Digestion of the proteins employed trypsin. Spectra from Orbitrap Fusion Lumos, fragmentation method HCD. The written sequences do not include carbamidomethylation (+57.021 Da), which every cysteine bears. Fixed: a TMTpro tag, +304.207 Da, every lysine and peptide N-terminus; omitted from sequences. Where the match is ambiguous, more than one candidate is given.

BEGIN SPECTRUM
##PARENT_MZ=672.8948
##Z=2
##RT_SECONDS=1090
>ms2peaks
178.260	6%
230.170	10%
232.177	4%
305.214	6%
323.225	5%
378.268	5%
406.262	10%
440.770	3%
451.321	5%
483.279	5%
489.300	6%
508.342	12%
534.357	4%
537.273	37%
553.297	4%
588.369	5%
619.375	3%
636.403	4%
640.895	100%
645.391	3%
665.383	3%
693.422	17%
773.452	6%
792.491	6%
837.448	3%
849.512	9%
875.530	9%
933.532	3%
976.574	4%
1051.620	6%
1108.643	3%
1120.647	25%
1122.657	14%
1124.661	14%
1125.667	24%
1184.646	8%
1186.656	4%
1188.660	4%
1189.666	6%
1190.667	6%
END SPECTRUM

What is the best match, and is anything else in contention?
TM(+15.99)VGQGK 99%

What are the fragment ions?
y(1) 451.32, y(2) 508.34, y(3) 636.40, y(4) 693.42, y(5) 792.49, b(1) 406.26, b(2) 553.30, b(5) 837.45, y(3)-NH3 619.38, y(6)-CH4SO 875.53, b(2)-CH4SO 489.30, b(3)-CH4SO 588.37, b(4)-CH4SO 645.39, b(5)-CH4SO 773.45, a(1) 378.27, prec-CH4SO^2 640.90, tag ion 305.21

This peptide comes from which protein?
Delta-1-pyrroline-5-carboxylate dehydrogenase, mitochondrial (Aldh4a1, Q8CHT0), residues 146 to 152.

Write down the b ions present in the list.
b1, b2 and b5.

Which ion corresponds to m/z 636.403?
The signal at m/z 636.403 is annotated y(3): the last 3 residues (QGK), charge 1+.

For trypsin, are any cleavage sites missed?
None present.